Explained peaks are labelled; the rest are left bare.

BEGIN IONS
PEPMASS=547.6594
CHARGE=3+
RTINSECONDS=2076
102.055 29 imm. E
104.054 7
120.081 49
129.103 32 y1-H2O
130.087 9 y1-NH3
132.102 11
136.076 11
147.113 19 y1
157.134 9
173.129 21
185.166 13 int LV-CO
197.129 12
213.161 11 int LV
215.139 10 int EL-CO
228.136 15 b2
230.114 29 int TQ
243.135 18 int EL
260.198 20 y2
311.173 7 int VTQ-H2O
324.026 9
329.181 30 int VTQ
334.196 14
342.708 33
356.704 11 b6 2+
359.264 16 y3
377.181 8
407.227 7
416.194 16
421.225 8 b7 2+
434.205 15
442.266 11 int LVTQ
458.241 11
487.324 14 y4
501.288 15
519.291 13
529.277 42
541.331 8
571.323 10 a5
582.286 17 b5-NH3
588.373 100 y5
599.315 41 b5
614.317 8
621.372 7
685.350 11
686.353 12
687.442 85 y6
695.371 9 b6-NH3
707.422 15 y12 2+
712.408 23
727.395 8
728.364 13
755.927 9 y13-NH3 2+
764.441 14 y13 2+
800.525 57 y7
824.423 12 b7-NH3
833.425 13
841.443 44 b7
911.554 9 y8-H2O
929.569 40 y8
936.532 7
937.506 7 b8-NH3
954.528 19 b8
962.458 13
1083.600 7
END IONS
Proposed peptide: LNKNELELVTQVLK - 99%
Mods: none
Elemental formula: C73H129N19O23
Calculated monoisotopic mass: 1639.9509 Da
Matched intensity: 65%
Cleavages seen: 11 of 13
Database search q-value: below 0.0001
Protein match: Uncharacterized protein (MMP0881, Q6LYV6)
Protein's organism: Methanococcus maripaludis
Neutral mass: 1639.956 Da
Residues the ladder does not order: K3-E5

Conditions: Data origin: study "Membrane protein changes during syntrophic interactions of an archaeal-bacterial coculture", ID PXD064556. The study covers Nitratidesulfovibrio vulgaris str. Hildenborough and Methanococcus maripaludis S2. Sample details: treatment: monoculture; material: whole cells; medium: CCMA medium, anaerobic, 37 °C; time: stationary phase. Protease: trypsin. Measured on Orbitrap Exploris 480 (HCD).